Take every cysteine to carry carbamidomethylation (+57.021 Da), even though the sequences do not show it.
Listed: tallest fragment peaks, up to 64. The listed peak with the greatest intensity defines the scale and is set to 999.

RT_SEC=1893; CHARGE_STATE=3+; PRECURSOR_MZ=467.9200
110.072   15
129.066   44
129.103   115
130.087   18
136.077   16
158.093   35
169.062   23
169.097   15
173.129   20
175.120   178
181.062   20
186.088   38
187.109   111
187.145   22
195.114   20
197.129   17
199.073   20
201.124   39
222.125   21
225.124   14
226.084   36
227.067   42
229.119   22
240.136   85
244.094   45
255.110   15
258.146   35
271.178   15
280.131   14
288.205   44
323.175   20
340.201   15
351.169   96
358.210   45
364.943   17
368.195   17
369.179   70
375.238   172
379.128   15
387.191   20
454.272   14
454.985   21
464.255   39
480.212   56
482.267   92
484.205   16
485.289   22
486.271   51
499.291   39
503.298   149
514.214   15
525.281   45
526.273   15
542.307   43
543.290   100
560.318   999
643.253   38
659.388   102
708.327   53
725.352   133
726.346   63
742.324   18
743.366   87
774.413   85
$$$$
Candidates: {"Q[+0.9840]KELQDVGQSLR": "65%", "QKELQ[+0.9840]DVGQSLR": "35%"}
Localization is not certain.
Protein: Spindle assembly abnormal protein 6 homolog (SASS6, Q6UVJ0) | Protein positions: 426-437 | Organism: Homo sapiens
Peak labels, taking the likeliest candidate: {"158.093": "y1-NH3+", "173.129": "int(SL-CO)", "175.120": "y1+", "186.088": "int(GQ)", "201.124": "int(SL)", "240.136": "b2-H2O+", "244.094": "int(QD)", "258.146": "b2+", "271.178": "y2-NH3+", "288.205": "y2+", "358.210": "y3-NH3+", "369.179": "b3-H2O+", "375.238": "y3+", "387.191": "b3+", "482.267": "b4-H2O+", "485.289": "y4-H2O+", "486.271": "y4-NH3+", "499.291": "int(KELQ)", "503.298": "y4+", "542.307": "y5-H2O+", "543.290": "y5-NH3+", "560.318": "y5+", "659.388": "y6+", "725.352": "b6-H2O+", "743.366": "b6+", "774.413": "y7+"}

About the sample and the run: Species sampled: Homo sapiens. Method used for fragmentation: HCD.